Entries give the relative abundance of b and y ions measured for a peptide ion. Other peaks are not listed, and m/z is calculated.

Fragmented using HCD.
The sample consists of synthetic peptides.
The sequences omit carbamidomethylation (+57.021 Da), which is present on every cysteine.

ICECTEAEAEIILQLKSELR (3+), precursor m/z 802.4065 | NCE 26
1. 175.119  50 <y1>
2. 274.122  490 <b2>
3. 288.203  50 <y2>
4. 403.165  150 <b3>
5. 504.278  80 <y4>
6. 550.345  30 <y9++>
7. 563.195  50 <b4>
8. 606.887  10 <y10++>
9. 671.409  20 <y11++>
10. 706.927  80 <y12++>
11. 745.457  30 <y6>
12. 771.448  90 <y13++>
13. 806.967  270 <y14++>
14. 871.488  230 <y15++>
15. 873.515  60 <y7>
16. 922.012  350 <y16++>
17. 986.599  60 <y8>
18. 1002.028  470 <y17++>
19. 1066.549  1000 <y18++>
20. 1099.683  40 <y9>
21. 1146.564  160 <y19++>
22. 1193.445  10 <b10>
23. 1212.767  30 <y10>

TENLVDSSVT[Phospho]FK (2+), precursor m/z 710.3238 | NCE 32
1. 147.113  260 <y1>
2. 231.098  820 <b2>
3. 294.181  200 <y2>
4. 345.140  1000 <b3>
5. 458.225  320 <b4>
6. 475.195  80 <y3>
7. 557.293  60 <b5>
8. 748.328  220 <y6>
9. 863.355  530 <y7>
10. 962.423  530 <y8>
11. 1075.507  150 <y9>
12. 1189.550  150 <y10>

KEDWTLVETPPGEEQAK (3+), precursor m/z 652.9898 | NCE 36
1. 147.113  30 <y1>
2. 218.150  20 <y2>
3. 258.145  20 <b2>
4. 346.208  80 <y3>
5. 373.172  40 <b3>
6. 379.688  330 <y7++>
7. 387.195  30 <b6++>
8. 428.214  910 <y8++>
9. 475.251  90 <y4>
10. 559.251  30 <b4>
11. 660.299  130 <b5>
12. 661.315  290 <y6>
13. 758.368  1000 <y7>
14. 773.383  400 <b6>
15. 855.421  900 <y8>
16. 872.451  220 <b7>
17. 956.468  110 <y9>
18. 1001.494  130 <b8>
19. 1102.542  30 <b9>

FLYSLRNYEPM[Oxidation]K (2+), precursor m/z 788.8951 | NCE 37
1. 147.113  310 <y1>
2. 261.160  410 <b2>
3. 294.148  190 <y2>
4. 391.201  500 <y3>
5. 424.223  50 <b3>
6. 511.255  40 <b4>
7. 658.819  20 <y10++>
8. 715.361  20 <y11++>
9. 780.440  110 <b6>
10. 894.483  120 <b7>
11. 953.451  30 <y7>
12. 1057.547  150 <b8>
13. 1153.567  60 <y9>
14. 1186.589  1000 <b9>
15. 1283.642  40 <b10>
16. 1316.630  50 <y10>
17. 1430.677  20 <b11>

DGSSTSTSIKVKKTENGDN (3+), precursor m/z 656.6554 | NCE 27
1. 133.061  120 <y1>
2. 173.056  270 <b2>
3. 260.088  270 <b3>
4. 347.120  40 <b4>
5. 666.859  80 <y12++>
6. 717.383  210 <y13++>
7. 760.899  470 <y14++>
8. 811.423  560 <y15++>
9. 832.429  40 <b16++>
10. 854.939  1000 <y16++>
11. 860.939  40 <b17++>
12. 898.455  460 <y17++>
13. 905.432  40 <y8>
14. 918.453  160 <b18++>
15. 926.966  40 <y18++>